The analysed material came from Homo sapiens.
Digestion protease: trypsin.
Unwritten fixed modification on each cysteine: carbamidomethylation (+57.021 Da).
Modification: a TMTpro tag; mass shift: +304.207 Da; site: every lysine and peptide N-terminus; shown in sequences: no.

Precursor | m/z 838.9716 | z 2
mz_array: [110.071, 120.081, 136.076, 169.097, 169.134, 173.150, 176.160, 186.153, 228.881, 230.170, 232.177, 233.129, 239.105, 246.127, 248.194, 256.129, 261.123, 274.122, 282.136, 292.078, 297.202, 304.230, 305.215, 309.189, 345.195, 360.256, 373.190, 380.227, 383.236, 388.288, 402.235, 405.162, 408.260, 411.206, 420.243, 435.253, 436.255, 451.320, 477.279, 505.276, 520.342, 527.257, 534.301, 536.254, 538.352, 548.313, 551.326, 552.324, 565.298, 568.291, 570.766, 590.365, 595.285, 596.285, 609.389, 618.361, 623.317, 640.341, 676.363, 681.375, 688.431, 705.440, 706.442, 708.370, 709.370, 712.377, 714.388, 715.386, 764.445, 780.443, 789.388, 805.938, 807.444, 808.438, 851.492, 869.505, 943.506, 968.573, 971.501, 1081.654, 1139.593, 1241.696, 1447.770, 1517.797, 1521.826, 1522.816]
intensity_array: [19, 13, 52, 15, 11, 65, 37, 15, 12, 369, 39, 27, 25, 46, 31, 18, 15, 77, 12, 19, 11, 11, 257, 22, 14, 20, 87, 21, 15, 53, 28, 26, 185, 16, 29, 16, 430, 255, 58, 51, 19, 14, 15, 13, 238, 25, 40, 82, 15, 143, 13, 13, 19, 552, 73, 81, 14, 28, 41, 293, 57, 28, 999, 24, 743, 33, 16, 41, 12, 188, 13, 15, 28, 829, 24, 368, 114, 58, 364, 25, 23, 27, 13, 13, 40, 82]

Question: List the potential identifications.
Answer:
#1 MCLVYPASK (prob. 99%)

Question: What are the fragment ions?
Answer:
- 136.076: immonium Y
- 169.097: int PA
- 233.129: int YP-CO
- 246.127: int CL-CO
- 256.129: int PAS
- 261.123: int YP
- 274.122: int CL
- 305.215: whole tag
- 373.190: int CLV
- 408.260: a1
- 435.253: y5++
- 436.255: b1
- 451.320: y1
- 520.342: y2-H2O
- 536.254: int CLVY
- 538.352: y2
- 568.291: a2
- 596.285: b2
- 609.389: y3
- 681.375: a3
- 688.431: y4-H2O
- 706.442: y4
- 709.370: b3
- 780.443: a4
- 808.438: b4
- 851.492: y5-H2O
- 869.505: y5
- 943.506: a5
- 968.573: y6
- 971.501: b5
- 1081.654: y7
- 1139.593: b7
- 1241.696: y8

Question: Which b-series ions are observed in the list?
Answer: b1, b2, b3, b4, b5 and b7.

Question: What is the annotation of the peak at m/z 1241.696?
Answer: The peak at m/z 1241.696 is the ion y8, which here means the last 8 residues (CLVYPASK), charge 1+.

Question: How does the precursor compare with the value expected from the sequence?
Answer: The mass error is 0.0 ppm, as the calculated m/z is 838.9716.

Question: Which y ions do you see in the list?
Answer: y1, y2, y3, y4, y5, y6, y7 and y8.